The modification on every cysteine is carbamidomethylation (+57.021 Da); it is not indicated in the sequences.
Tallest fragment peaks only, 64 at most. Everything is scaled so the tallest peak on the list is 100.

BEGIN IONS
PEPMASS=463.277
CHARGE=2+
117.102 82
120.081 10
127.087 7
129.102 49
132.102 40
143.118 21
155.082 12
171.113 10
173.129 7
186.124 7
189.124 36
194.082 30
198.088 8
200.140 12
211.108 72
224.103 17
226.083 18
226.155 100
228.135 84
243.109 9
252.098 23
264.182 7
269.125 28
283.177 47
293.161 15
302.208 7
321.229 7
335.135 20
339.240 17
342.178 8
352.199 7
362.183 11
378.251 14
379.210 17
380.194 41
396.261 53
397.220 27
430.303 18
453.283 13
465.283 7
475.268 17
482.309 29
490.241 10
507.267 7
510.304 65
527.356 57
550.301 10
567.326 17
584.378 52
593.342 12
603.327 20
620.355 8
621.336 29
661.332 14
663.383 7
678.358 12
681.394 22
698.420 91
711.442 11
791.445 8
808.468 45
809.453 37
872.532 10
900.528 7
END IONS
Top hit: VQNGPKLGL [99%]
Chemical formula: C41H72N12O12 | Theoretical neutral mass: 924.5393 Da | Matched intensity: 45% | Backbone bonds with an ion: 7 of 8 | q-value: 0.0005 | Residues the ladder does not order: V1-Q2
Peak identities:
y(1)	132.102
y(2)-18	171.113
y(2)	189.124
a(2)	200.140
b(2)-17	211.108
b(2)	228.135
y(5)(2+)	264.182
int NGP	269.125
int GPK	283.177
y(3)	302.208
int PKL	339.240
b(3)	342.178
int GPKL	396.261
int NGPK	397.220
y(4)	430.303
y(5)	527.356
y(6)	584.378
y(7)-17	681.394
y(7)	698.420
y(8)-17	809.453

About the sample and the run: Sample origin: Caenorhabditis elegans. Conditions of this sample: strain: syp-4::ha(ie29); gfp::cosa-1(meIs8); genotype: HA-tagged SYP-4, GFP-tagged COSA-1; material: meiotic nuclei from germline; time: young adult (48 hours after L1); medium: peptone-enriched nematode growth medium with E. coli OP50; treatment: bait: anti-HA antibody (SYP-4::HA); extract: anti-HA immunoprecipitation, in-gel digestion. Cleaved with chymotrypsin.